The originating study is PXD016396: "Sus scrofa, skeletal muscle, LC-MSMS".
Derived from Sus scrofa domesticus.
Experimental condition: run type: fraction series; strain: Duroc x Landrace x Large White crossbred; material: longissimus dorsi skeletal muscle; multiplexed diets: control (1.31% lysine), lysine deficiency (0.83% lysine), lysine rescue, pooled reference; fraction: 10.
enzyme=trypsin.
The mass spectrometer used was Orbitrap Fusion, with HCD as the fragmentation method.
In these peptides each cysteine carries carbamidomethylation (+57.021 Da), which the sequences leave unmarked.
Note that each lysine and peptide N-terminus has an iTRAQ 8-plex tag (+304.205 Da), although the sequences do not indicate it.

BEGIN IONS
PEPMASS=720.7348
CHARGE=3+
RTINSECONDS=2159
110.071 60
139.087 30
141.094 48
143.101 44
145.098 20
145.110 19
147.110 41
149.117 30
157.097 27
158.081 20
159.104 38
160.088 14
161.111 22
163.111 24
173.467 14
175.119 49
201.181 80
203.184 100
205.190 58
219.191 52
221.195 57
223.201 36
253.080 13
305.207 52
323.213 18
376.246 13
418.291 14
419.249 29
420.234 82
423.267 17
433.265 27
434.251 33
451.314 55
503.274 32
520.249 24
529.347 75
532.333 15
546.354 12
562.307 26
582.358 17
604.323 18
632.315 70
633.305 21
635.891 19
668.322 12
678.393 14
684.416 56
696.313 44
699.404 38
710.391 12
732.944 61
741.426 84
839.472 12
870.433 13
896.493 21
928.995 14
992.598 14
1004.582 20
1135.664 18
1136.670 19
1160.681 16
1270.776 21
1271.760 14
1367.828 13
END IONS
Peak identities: 175.119 (y1 +R), 529.347 (y5), 741.426 (y7 +PD), 1270.776 (y9 +PK), 635.891 (y9^2+), 1367.828 (y10 +P), 684.416 (y10^2+), 732.944 (y11^2+ +P), 420.234 (b1 +D), 696.313 (b3 +M(+15.99)E), 710.391 (b7^2+), 503.274 (b2-64), 632.315 (b3-64), 668.322 (a3), 699.404 (prec-64^3+)
Leading candidate: DM(+15.99)EPPPKPDVALAR [high]
Elemental formula: C81[13C]14H158N24[15N]2O28S
Backbone bonds with an ion: 7 of 13
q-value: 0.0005
Order not fixed by the main ion series: M2-E3, P6-K7, P8-D9, V10-A13